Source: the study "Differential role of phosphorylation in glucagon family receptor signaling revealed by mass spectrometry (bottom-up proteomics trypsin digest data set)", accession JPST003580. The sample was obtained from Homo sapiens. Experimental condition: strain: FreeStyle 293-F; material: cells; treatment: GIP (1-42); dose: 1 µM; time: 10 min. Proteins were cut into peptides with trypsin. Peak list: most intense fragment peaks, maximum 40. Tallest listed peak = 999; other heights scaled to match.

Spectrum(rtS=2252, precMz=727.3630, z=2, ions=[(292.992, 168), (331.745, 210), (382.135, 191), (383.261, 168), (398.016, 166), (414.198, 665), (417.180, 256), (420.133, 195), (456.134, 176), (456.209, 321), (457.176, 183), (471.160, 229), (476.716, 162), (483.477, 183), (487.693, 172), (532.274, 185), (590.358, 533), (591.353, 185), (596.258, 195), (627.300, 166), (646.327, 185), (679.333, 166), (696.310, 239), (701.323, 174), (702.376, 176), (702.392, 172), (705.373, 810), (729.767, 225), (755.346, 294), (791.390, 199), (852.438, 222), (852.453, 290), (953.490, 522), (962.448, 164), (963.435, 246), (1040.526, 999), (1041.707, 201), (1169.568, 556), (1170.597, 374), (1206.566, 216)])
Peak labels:
590.358	y5
705.373	y6
852.453	y7
953.490	y8
1040.526	y9
1169.568	y10
414.198	b3
1206.566	b10
Top hit: (+57.02)-LNESTFDTQITK (more likely than not, 75%)
Observed mass: 1452.711 Da